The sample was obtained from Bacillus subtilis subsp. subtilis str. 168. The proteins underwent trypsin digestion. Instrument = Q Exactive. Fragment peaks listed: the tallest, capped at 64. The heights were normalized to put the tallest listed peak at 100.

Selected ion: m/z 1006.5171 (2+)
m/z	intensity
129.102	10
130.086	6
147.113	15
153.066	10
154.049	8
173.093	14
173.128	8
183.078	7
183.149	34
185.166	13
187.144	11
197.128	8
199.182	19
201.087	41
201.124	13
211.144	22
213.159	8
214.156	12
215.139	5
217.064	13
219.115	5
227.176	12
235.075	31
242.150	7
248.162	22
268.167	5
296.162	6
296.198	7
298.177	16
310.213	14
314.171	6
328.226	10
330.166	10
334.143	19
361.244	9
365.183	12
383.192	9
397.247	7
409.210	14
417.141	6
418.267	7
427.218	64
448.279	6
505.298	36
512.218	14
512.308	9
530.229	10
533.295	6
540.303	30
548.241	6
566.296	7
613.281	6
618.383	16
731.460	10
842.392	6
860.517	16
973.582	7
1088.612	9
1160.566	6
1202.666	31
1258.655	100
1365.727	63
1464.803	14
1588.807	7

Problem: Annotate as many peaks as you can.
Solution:
| m/z | ion |
|---|---|
| 1365.727 | y(12) |
| 201.087 | b(2) |
| 505.298 | y(5) |
| 1202.666 | y(11) |
| 248.162 | y(2) |
| 334.143 | internal SM(ox)V |
| 618.383 | y(6) |
| 860.517 | y(8) |
| 147.113 | y(1) |
| 1464.803 | y(13) |
| 173.093 | a(2) |
| 731.460 | y(7) |
| 129.102 | y(1)-H2O |
| 530.229 | b(5)-H2O |
| 383.192 | b(4)-H2O |
| 1088.612 | y(10) |
| 361.244 | y(3) |
| 973.582 | y(9) |
| 183.078 | b(2)-H2O |
| 296.162 | b(3)-H2O |
| 448.279 | y(4) |
| 314.171 | b(3) |
| 130.086 | y(1)-NH3 |
| 548.241 | b(5) |

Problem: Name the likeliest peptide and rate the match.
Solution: EAISM(ox)VYNDIELLGSITK
Match confidence: 99%

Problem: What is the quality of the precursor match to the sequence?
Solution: The expected m/z is 1006.5165, making the error +0.6 ppm.

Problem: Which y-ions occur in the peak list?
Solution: y1, y2, y3, y4, y5, y6, y7, y8, y9, y10, y11, y12 and y13.

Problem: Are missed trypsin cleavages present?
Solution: None present.